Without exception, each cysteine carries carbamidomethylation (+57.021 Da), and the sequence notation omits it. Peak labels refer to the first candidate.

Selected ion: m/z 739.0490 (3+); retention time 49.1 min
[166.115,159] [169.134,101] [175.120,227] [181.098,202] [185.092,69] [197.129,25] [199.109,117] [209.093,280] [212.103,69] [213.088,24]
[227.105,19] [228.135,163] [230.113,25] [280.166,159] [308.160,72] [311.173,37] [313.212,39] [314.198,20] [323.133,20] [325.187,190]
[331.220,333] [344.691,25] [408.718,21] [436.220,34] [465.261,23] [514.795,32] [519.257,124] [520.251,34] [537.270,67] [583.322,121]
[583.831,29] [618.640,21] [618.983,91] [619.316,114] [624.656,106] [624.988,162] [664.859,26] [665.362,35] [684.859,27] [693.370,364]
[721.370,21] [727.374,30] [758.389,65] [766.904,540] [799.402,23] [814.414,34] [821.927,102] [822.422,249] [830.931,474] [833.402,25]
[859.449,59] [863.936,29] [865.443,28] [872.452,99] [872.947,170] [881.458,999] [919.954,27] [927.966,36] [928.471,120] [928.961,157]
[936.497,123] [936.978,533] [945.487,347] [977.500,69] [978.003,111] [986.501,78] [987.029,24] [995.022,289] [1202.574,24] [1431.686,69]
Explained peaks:
- y1, 175.120
- y2, 331.220
- y2^2+, 166.115
- y5^2+, 344.691
- y6^2+, 408.718
- y7^2+, 465.261
- y8^2+, 514.795
- y9^2+, 583.322
- y10^2+, 664.859
- y11^2+, 693.370
- y12^2+, 766.904
- y13^2+, 830.931
- y14^2+, 881.458
- y15^2+, 945.487
- y16^2+, 995.022
- b2, 227.105
- y2-18, 313.212
- y2-17, 314.198
- y6-17, 799.402
- y11-17^2+, 684.859
- y12-17^2+, 758.389
- y13-18^2+, 821.927
- y13-17^2+, 822.422
- y14-18^2+, 872.452
- y14-17^2+, 872.947
- y15-17^2+, 936.978
- y16-17^2+, 986.501
- b2-18, 209.093
- b3-18, 308.160
- b4-18, 436.220
- b5-18, 537.270
- a2, 199.109
- internal PV-28, 169.134
- internal PV, 197.129
- internal QT-18, 212.103
- internal VQ, 228.135
- internal QT, 230.113
- internal PVQ, 325.187
- y10^2+ iso1, 665.362
Best match: EPVQTQFGYHVIQLEDRR
Certainty: 0.99
Other contenders: none
Elemental formula: C98H151N29O30 | Monoisotopic mass: 2214.1182 Da | Error: +3.2 ppm | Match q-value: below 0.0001 | Measured neutral mass: 2214.125 Da | Stretches of unproven order: E1-P2, L14-D16

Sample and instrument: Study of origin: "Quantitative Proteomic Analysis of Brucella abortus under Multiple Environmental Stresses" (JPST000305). The sample comes from Brucella abortus. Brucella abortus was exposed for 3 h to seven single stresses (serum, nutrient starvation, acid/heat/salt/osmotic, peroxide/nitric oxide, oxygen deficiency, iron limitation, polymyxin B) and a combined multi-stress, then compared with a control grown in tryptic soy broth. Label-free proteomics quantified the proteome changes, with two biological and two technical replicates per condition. Experimental condition: strain: 104-M; material: cells. Enzyme used for proteolysis: trypsin. The mass spectrometer was Q Exactive.